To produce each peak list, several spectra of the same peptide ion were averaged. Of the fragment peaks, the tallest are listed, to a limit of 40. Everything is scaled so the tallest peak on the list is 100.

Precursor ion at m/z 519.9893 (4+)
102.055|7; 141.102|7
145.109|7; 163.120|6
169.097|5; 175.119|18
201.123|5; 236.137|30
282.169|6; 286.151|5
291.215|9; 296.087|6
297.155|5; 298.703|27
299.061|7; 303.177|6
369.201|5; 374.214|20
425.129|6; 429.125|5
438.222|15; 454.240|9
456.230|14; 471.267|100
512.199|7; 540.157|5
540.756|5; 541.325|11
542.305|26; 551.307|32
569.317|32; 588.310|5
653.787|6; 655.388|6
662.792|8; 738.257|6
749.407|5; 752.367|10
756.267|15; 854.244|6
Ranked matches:
* [iTRAQ4plex]-HSSLPTES[Phospho]DEDIAPAQR | favoured
* [iTRAQ4plex]-HSSLPT[Phospho]ESDEDIAPAQR | outside chance
From protein: AP-3 complex subunit delta-1 (Ap3d1, O54774)
Protein's organism: Mus musculus
Peak identities (first sequence):
102.055|7 = Imm-E; 141.102|7 = internal AP-28
145.109|7 = tag ion; 163.120|6 = ?
169.097|5 = internal AP; 175.119|18 = y1
201.123|5 = internal SL; 236.137|30 = y4(2+)
282.169|6 = b1; 286.151|5 = y2-17
291.215|9 = ?; 296.087|6 = ?
297.155|5 = internal PAQ; 298.703|27 = ?
299.061|7 = ?; 303.177|6 = y2
369.201|5 = b2; 374.214|20 = y3
425.129|6 = ?; 429.125|5 = ?
438.222|15 = b3-18; 454.240|9 = y4-17
456.230|14 = b3; 471.267|100 = y4
512.199|7 = ?; 540.157|5 = ?
540.756|5 = b9-98(2+); 541.325|11 = a4
542.305|26 = y5; 551.307|32 = b4-18
569.317|32 = b4; 588.310|5 = ?
653.787|6 = ?; 655.388|6 = y6
662.792|8 = b11-98(2+); 738.257|6 = ?
749.407|5 = b6-18; 752.367|10 = ?
756.267|15 = ?; 854.244|6 = ?

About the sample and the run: Taxonomy: Mus musculus. Fragmented using HCD.